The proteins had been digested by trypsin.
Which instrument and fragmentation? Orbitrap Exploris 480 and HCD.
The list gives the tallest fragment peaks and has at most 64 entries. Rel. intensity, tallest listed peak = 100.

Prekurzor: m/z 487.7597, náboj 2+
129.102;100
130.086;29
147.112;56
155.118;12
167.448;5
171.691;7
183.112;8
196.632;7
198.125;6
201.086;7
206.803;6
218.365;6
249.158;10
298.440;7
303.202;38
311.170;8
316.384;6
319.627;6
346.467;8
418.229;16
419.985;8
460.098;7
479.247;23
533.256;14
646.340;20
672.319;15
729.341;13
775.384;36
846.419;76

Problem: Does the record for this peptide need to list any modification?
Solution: None to report.

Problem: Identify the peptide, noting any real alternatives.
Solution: KAEIDDGVK
Probability: 99%
Other contenders: none in contention

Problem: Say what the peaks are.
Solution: 129.10 y1-H2O, 846.42 y8, 147.11 y1, 303.20 y3, 775.38 y7, 130.09 y1-NH3, 479.25 parent-NH3^2, 646.34 y6, 418.23 y4, 672.32 b6, 533.26 y5, 729.34 b7, 311.17 b3-H2O, 183.11 b2-NH3, 201.09 internal AE

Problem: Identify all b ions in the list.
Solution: b6 and b7.

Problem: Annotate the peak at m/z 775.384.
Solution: Identity of m/z 775.384: y7 - the last 7 residues (EIDDGVK), charge 1+.

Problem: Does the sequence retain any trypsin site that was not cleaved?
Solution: The count is 1, after K1.

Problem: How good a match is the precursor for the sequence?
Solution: Calculated m/z 487.7613 implies an error of -3.3 ppm.